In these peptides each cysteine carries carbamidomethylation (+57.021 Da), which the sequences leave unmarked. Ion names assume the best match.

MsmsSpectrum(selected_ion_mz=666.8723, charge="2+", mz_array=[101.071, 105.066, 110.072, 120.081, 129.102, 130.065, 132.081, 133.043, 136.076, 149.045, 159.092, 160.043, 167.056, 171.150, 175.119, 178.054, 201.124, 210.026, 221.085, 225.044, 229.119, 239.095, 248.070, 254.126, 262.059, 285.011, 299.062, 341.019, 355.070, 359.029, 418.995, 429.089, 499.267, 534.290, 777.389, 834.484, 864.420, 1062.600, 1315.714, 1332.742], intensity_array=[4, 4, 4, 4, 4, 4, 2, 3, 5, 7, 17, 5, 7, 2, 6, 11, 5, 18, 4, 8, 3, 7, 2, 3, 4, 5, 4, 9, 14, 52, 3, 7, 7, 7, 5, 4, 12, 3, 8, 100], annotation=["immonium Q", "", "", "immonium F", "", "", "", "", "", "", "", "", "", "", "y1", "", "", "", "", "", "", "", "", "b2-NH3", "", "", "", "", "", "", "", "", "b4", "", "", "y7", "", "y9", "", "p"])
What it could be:
1. NRLDTIIQFGR - good, 90%
Mods: none | Formula: C58H97N19O17 | Calculated mass: 1331.7310 Da | Precursor mass error: -0.7 ppm | Explained intensity: 34% | Backbone bonds with an ion: 3 of 10 | Measured neutral mass: 1331.730 Da | Residues the ladder does not order: N1-R2, L3-D4, T5-G10

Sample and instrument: The digest was prepared with trypsin. Mass spectrometer used: Orbitrap Fusion. Charge deconvolution was applied to those fragments whose charge was readable.